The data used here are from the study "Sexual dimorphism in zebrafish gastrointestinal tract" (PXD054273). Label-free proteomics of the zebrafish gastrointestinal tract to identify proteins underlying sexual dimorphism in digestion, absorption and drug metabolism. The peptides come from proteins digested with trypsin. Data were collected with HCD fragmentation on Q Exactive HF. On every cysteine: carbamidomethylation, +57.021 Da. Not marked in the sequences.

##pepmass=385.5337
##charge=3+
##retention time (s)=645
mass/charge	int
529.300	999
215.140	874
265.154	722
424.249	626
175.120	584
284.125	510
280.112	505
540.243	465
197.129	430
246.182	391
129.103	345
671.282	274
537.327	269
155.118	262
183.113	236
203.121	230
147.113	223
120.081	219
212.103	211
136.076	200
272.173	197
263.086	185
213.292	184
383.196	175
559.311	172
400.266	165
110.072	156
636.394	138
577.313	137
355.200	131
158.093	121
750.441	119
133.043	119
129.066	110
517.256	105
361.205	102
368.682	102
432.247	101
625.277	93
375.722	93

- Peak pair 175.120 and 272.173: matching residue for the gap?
  Peak-to-peak difference 97.053; matches proline (P), residue mass 97.053.

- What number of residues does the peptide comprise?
  The peptide has 9 residues.

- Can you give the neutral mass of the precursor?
  In daltons, 1153.579, from (m/z − 1.00728) × 3.

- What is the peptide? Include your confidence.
  CFPNVHKPR (firm, 99%)

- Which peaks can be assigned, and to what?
  110.072 H immonium; 120.081 F immonium; 133.043 a1; 158.093 y1-NH3; 175.120 y1; 272.173 y2; 280.112 a2; 375.722 y6²⁺; 400.266 y3; 424.249 y7²⁺; 537.327 y4; 636.394 y5; 750.441 y6

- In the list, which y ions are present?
  y1, y2, y3, y4, y5, y6 and y7.